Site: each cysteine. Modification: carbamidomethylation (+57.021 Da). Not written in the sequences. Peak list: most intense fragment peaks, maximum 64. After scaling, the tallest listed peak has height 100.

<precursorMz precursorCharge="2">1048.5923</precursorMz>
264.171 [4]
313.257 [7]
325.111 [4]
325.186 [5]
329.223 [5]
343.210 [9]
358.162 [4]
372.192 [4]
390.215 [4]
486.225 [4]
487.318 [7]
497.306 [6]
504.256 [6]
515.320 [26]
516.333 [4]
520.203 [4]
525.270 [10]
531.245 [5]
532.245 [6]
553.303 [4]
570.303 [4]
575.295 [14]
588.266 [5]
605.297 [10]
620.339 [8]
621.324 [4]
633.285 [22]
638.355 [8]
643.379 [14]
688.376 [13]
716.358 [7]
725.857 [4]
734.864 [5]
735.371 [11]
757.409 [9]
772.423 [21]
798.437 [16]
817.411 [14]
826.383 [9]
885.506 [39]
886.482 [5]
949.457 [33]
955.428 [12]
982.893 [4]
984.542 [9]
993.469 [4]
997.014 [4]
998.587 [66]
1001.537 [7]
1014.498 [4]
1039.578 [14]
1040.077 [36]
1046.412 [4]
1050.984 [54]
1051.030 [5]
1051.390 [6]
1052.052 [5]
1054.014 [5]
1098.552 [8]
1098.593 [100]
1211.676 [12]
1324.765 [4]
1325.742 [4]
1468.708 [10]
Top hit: KLSSVQELIPALELANSQR
Probability: 50%
Other candidates: KISSVQELIPALELANSQR (50%)
Observed mass: 2095.170 Da
Explained peaks for the leading candidate:
* 329.223 = b3
* 390.215 = y3
* 497.306 = b5-H2O
* 504.256 = y4
* 515.320 = b5
* 575.295 = y5
* 643.379 = b6
* 688.376 = y6
* 772.423 = b7
* 817.411 = y7
* 885.506 = b8
* 984.542 = y18++
* 998.587 = b9
* 1001.537 = y9
* 1039.578 = precursor-H2O++
* 1040.077 = precursor-NH3++
* 1098.593 = y10
* 1211.676 = y11
* 1324.765 = y12

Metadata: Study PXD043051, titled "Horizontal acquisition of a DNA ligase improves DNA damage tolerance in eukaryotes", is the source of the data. The specimen is from Adineta vaga. Sample conditions: material: whole animal soluble protein extract. Cleavage enzyme: trypsin. MS used: timsTOF Pro.